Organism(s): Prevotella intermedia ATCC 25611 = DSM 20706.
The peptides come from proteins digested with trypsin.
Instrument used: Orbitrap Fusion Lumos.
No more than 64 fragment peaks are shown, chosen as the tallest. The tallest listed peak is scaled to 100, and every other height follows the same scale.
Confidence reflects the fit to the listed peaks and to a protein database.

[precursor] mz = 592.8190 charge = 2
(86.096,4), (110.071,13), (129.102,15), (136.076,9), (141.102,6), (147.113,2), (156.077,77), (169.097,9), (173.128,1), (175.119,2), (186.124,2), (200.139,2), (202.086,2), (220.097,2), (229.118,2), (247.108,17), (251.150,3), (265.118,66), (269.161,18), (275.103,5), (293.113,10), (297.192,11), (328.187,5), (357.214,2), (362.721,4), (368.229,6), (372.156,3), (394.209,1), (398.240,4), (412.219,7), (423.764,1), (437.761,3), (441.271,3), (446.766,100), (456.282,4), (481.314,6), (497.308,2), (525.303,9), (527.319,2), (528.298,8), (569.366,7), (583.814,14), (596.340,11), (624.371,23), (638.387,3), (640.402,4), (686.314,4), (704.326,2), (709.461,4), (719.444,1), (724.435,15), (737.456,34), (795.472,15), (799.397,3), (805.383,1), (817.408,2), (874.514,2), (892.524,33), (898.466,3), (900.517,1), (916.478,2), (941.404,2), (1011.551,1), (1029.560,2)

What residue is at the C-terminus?
Histidine (H)

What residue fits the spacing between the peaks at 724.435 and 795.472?
Observed 71.037, residue mass 71.037, matched to alanine (A).

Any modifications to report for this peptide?
Negative.

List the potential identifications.
EYPAKDIVLH [high, 99%]

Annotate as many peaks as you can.
156.077  y1
269.161  y2
368.229  y3
481.314  y4
596.340  y5
724.435  y6
362.721  y6(2+)
795.472  y7
398.240  y7(2+)
892.524  y8
446.766  y8(2+)
528.298  y9(2+)
293.113  b2
704.326  b6
817.408  b7
916.478  b8
1029.560  b9
251.150  y2-H2O
874.514  y8-H2O
437.761  y8-H2O(2+)
275.103  b2-H2O
372.156  b3-H2O
686.314  b6-H2O
799.397  b7-H2O
898.466  b8-H2O
1011.551  b9-H2O
265.118  a2
583.814  precursor-H2O(2+)
141.102  PA-CO internal
169.097  PA internal
200.139  AK internal
229.118  DI internal
297.192  PAK internal
328.187  DIV internal
357.214  KDI internal
412.219  PAKD internal
441.271  DIVL internal
456.282  KDIV internal
525.303  PAKDI internal
624.371  PAKDIV internal
86.096  imm. L/I
110.071  imm. H
136.076  imm. Y

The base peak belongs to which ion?
That's y8(2+) at m/z 446.766, in other words the last 8 residues (PAKDIVLH), charge 2+.

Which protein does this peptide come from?
CARDB domain-containing protein (PIOMA14_I_1237, A0A0S3UJS1), residues 226 to 235; it is shared, with other genes numbering 10.

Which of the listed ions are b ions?
b2, b6, b7, b8 and b9.